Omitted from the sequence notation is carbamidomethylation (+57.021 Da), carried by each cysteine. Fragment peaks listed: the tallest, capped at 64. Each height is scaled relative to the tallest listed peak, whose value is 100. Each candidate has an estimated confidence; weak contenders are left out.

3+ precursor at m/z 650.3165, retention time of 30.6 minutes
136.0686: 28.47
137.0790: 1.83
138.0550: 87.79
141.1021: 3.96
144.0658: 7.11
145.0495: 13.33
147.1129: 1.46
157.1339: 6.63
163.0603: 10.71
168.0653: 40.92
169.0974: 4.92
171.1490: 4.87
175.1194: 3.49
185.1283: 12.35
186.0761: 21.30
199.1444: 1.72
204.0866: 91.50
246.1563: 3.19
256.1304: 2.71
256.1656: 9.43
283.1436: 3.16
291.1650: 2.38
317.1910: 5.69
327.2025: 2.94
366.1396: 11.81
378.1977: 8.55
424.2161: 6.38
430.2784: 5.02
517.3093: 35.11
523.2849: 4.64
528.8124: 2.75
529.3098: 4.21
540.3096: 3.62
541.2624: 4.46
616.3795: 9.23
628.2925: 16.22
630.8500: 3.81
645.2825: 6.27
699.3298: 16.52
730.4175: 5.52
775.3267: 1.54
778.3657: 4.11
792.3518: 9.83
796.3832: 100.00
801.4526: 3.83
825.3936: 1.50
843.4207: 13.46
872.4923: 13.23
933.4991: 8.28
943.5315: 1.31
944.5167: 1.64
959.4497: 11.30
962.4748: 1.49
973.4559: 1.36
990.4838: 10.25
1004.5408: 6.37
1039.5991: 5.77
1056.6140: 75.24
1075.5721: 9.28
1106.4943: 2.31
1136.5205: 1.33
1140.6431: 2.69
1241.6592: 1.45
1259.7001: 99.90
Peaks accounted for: 796.3832 is y8 | 699.3298 is y7 | 628.2925 is y6 | 843.4207 is b8 | 959.4497 is y9 | 990.4838 is b9 | 378.1977 is y4 | 171.1490 is a2 | 541.2624 is y5 | 778.3657 is y8-H2O | 256.1304 is internal PAS | 291.1650 is y3 | 137.0790 is y3-H2O(2+) | 199.1444 is b2 | 147.1129 is y1 | 973.4559 is b9-NH3 | 1136.5205 is b10-NH3
Top hit: VVKDNESAFYPASYSGSK [99%]
PTMs: none; Chemical formula: C87H129N21O30; Calculated mass: 1947.9214 Da; Mass error: +3.2 ppm; Bonds covered: 10 of 17; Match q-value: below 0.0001; From protein: SET domain-containing protein (SMACR_05080, A0A8S8ZRL8); Taxon: Sordaria macrospora; Precursor neutral mass: 1947.928 Da; Order not fixed by the main ion series: K3-A8, G16-S17

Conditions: The sample material stems from Sordaria macrospora. Recorded for this sample: strain: R19027 (wild type); genotype: wild type; genome: PRJNA391581; material: mycelium; time: 7 days; medium: BMM liquid medium; method: trypsin digestion, pH 8. The peptides result from digestion with trypsin.